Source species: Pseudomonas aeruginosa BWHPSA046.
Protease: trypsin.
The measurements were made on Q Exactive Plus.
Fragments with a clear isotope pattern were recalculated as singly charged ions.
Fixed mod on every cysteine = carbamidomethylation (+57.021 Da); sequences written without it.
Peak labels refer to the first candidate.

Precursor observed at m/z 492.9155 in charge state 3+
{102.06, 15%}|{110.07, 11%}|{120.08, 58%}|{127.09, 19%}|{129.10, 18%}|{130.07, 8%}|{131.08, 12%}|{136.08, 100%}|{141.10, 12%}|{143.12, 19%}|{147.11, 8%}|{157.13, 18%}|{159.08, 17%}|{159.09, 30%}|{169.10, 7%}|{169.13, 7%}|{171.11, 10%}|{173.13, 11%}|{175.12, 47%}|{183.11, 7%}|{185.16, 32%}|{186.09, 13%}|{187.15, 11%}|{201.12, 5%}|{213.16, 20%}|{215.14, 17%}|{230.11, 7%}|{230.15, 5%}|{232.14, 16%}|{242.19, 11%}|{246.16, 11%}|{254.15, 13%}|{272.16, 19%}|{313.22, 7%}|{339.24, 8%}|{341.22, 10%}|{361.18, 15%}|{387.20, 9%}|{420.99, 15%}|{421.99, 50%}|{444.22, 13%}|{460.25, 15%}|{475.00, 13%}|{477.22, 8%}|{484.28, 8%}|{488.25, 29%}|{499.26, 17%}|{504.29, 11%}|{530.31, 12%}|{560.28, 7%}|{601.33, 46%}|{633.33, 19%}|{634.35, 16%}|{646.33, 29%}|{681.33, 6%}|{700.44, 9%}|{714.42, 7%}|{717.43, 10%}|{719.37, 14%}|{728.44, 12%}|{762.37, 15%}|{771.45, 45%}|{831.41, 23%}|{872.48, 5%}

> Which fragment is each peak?
175.12,y1+ +R
361.18,y3+ +GE
460.25,y4+ +V
499.26,b5+
646.33,b6+ +F
831.41,b8+ +GQ
102.06,immonium E
120.08,immonium F
159.09,immonium W

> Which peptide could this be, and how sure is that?
RGSPTFGQWVGER, near certain

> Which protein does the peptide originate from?
dTDP-4-dehydrorhamnose 3,5-epimerase (rmlC, Q9HU21), residues 89 to 101.

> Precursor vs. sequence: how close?
Calculated m/z: 492.9163; error: -1.5 ppm.